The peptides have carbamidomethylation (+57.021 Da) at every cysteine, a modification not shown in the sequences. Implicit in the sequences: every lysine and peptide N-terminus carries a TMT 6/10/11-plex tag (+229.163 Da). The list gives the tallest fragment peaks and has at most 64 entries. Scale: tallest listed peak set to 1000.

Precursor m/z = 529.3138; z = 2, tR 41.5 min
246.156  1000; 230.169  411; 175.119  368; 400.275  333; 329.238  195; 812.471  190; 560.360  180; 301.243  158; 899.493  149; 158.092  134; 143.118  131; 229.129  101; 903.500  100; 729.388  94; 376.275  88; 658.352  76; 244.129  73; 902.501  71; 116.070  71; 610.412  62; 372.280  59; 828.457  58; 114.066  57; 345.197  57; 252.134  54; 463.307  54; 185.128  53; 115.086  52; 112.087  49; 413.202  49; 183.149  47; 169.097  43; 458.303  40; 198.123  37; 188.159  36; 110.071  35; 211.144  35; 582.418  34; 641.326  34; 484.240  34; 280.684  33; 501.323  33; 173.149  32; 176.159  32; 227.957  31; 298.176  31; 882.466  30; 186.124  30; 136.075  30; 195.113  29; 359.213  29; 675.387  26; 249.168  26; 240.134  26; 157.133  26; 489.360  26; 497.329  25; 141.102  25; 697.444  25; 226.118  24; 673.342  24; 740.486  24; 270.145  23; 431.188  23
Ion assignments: 175.119 = y1, 246.156 = y2, 658.352 = y6, 729.388 = y7, 329.238 = b1, 400.275 = b2, 497.329 = b3, 610.412 = b4, 697.444 = b5, 812.471 = b6, 158.092 = y1-NH3, 229.129 = y2-NH3, 431.188 = y4-NH3, 641.326 = y6-NH3, 301.243 = a1, 372.280 = a2, 582.418 = a4, 141.102 = int(AP-CO), 169.097 = int(AP), 183.149 = int(PL-CO), 211.144 = int(PL), 298.176 = int(PLS), 413.202 = int(PLSD), 484.240 = int(PLSDA), 112.087 = immonium R-NH3, 230.169 = cleaved tag
Candidate sequences:
1. VAPLSDAR | 99%
Formula: C43[13C]4H81N12[15N]O14
Calculated monoisotopic mass: 1056.6130 Da
Precursor error: -0.0 ppm
Matched intensity: 65%
Bond coverage: 7 of 7
Protein's organism: Drosophila melanogaster
Stretches of unproven order: none

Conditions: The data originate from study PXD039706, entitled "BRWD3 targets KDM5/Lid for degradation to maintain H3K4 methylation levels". Organism(s): Drosophila melanogaster. The peptides result from digestion with trypsin. MS/MS on Orbitrap Fusion, fragmentation by HCD.